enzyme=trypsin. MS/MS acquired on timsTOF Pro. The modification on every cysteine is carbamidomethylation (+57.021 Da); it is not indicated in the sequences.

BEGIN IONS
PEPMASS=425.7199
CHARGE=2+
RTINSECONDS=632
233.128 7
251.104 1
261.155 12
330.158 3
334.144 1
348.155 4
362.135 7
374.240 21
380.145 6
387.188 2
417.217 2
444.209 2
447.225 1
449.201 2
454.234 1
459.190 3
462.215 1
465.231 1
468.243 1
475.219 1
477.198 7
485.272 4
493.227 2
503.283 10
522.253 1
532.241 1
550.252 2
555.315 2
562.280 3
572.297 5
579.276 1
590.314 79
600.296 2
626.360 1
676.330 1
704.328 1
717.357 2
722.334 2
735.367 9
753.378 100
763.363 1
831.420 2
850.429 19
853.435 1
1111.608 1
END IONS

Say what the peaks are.
261.16 y3+ +GGK, 374.24 y4+ +L, 503.28 y5+ +E, 590.31 y6+ +S, 753.38 y7+ +Y, 348.16 b3+ +PYS, 477.20 b4+ +E, 704.33 b7+ +LGG, 485.27 y5-H2O+, 735.37 y7-H2O+, 459.19 b4-H2O+, 233.13 a2+, 449.20 a4+, 676.33 a7+, 850.43 precursor+, 251.10 YS internal, 362.14 YSE-H2O internal, 380.15 YSE internal, 387.19 SELG internal, 493.23 YSEL internal

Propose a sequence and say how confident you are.
PYSELGGK
Certainty: 0.99

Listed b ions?
b3, b4 and b7.

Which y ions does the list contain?
y3, y4, y5, y6 and y7.